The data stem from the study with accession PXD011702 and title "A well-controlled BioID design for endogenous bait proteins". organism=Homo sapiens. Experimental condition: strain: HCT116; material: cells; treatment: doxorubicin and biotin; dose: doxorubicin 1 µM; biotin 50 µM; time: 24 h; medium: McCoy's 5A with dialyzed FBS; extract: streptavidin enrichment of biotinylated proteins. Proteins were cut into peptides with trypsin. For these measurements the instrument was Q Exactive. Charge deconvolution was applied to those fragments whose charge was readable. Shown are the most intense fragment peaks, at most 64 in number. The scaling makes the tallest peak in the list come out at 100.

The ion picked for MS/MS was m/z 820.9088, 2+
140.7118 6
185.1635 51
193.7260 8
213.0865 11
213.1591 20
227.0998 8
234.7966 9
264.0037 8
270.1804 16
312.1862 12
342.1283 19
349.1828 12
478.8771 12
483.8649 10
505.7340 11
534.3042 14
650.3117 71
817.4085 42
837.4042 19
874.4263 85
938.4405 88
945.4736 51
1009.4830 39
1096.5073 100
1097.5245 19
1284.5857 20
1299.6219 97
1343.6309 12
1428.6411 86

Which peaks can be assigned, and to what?
349.1828 y3 | 837.4042 y8 | 938.4405 y9 | 1009.4830 y10 | 1096.5073 y11 | 1284.5857 y13 | 1428.6411 y15 | 213.1591 b2 | 270.1804 b3 | 185.1635 a2

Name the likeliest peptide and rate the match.
VLGSSTSATNSTSVSSR (prob. 99%)